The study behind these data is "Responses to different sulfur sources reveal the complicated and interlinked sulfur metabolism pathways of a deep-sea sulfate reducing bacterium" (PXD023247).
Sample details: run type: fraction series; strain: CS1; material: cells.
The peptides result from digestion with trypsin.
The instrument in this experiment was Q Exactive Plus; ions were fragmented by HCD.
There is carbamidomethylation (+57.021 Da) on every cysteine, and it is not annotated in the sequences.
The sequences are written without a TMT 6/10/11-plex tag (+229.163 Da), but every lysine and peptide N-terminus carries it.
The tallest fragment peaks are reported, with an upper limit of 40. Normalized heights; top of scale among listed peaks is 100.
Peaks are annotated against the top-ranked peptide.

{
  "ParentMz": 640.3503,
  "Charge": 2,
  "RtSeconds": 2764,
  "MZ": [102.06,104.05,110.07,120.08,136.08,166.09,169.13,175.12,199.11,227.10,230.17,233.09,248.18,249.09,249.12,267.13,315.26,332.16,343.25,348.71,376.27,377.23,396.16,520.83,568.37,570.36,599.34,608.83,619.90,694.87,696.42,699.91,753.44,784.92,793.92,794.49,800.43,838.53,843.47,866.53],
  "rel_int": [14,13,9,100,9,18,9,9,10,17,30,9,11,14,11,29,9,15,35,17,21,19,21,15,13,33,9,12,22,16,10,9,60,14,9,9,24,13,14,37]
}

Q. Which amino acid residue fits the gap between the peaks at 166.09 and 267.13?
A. The step is 101.04; threonine (T) has residue mass 101.05 and matches it.

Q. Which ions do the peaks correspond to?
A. [(166.09, "y1 +F"), (267.13, "y2 +T"), (343.25, "b1 +L"), (568.37, "b3 +PQ"), (696.42, "b5 +AG"), (753.44, "b6 +G"), (866.53, "b7 +L"), (249.12, "y2-H2O"), (396.16, "y3-H2O"), (315.26, "a1"), (838.53, "a7"), (249.09, "internal M(+15.99)T"), (104.05, "imm. M"), (120.08, "imm. F"), (230.17, "whole tag")]

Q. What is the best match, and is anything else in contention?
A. LPQAGGLM(+15.99)TF
Conf.: confident, 99%

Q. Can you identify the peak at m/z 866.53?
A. What appears at m/z 866.53 is b7, namely the first 7 residues (LPQAGGL), charge 1+.